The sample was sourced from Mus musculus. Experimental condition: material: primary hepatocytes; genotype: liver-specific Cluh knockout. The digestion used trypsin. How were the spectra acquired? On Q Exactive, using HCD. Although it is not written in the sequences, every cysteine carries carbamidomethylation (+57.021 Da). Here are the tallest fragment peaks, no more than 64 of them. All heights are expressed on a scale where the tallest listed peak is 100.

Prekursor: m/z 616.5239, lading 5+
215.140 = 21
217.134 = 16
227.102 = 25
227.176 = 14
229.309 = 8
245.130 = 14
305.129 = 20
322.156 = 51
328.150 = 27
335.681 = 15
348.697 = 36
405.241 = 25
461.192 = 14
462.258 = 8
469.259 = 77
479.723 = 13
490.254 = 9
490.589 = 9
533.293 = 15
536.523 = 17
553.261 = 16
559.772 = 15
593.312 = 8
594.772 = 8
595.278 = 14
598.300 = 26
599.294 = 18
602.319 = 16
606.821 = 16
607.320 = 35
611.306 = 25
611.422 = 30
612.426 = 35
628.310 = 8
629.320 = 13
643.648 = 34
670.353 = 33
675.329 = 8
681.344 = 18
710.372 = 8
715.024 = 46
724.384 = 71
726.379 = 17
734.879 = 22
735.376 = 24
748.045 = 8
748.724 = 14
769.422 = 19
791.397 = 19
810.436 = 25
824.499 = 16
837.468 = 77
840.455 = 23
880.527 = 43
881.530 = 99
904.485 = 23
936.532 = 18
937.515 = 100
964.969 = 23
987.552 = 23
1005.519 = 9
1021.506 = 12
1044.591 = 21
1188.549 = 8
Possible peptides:
- LLSHCLLVTLAS[Formyl]HHPADFTPAVHASLDK, probability 0.80
Explained peaks:
mz,ion
937.515,y9
837.468,b7
469.259,y9++
724.384,b6
715.024,y20+++
643.648,y18+++
670.353,y6
611.306,b5
735.376,y14++ isotope
964.969,y18++
840.455,y8
734.879,y14++
215.140,internal-TL
769.422,y7
681.344,y19+++
936.532,b8
217.134,b4-H2O++
533.293,y5
335.681,y6++
461.192,internal-AS[Formyl]HH
227.176,b2
1021.506,y19++
490.589,y14+++ isotope
490.254,y14+++
593.312,y11++
462.258,y4
748.045,y21+++